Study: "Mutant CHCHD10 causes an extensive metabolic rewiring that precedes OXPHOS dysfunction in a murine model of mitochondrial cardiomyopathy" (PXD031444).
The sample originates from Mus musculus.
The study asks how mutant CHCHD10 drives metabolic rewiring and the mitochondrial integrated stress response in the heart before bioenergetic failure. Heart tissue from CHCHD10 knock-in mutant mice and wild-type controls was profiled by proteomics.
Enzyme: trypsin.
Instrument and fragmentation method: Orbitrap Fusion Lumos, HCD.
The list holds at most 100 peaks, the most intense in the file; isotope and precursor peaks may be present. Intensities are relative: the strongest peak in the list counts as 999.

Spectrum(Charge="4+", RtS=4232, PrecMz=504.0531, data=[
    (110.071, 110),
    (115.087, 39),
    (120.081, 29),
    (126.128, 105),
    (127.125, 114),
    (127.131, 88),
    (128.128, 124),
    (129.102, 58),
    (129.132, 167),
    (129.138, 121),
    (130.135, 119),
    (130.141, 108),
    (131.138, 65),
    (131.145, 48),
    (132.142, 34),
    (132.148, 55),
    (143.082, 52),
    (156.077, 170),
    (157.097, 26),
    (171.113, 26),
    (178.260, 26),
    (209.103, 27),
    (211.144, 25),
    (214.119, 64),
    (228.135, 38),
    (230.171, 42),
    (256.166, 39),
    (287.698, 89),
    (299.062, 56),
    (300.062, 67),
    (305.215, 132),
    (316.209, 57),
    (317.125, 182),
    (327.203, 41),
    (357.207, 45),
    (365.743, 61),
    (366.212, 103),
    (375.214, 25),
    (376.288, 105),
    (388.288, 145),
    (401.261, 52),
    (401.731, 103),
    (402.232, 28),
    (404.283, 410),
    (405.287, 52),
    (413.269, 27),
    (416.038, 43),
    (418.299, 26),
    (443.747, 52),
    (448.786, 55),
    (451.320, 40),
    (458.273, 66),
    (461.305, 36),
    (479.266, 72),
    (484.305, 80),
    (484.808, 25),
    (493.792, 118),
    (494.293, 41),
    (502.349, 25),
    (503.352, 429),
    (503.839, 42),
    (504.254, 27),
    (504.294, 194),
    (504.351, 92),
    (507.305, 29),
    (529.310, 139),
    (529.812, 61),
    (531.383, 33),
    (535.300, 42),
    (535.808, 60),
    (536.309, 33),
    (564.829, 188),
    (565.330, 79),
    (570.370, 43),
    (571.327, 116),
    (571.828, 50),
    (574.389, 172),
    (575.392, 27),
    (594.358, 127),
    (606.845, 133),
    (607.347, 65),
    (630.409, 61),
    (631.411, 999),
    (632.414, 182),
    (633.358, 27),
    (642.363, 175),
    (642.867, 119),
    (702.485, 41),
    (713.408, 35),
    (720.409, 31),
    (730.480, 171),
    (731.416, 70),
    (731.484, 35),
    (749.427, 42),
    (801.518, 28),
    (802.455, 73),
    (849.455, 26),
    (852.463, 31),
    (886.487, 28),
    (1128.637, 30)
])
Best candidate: (+304.21)-VVAGVAT(-18.01)ALGHK(+304.21)YH
Confidence in the match: 0.25
Next best: none
Observed mass: 2012.183 Da
Assignments:
156.077 → y1
606.845 → y8²⁺
642.363 → y9²⁺
720.409 → y11²⁺
404.283 → b1
574.389 → b3
631.411 → b4
730.480 → b5
801.518 → b6
633.358 → y9-H2O²⁺
376.288 → a1
702.485 → a5
228.135 → VAG internal
327.203 → VAGV internal
110.071 → H immonium
305.215 → intact tag
126.128 → reporter
127.125 → reporter
127.131 → reporter
128.128 → reporter
129.132 → reporter
129.138 → reporter
130.135 → reporter
130.141 → reporter
131.138 → reporter
131.145 → reporter
132.142 → reporter
132.148 → reporter
405.287 → b1 M+1
575.392 → b3 M+1
607.347 → y8²⁺ M+1
632.414 → b4 M+1
642.867 → y9²⁺ M+1
731.484 → b5 M+1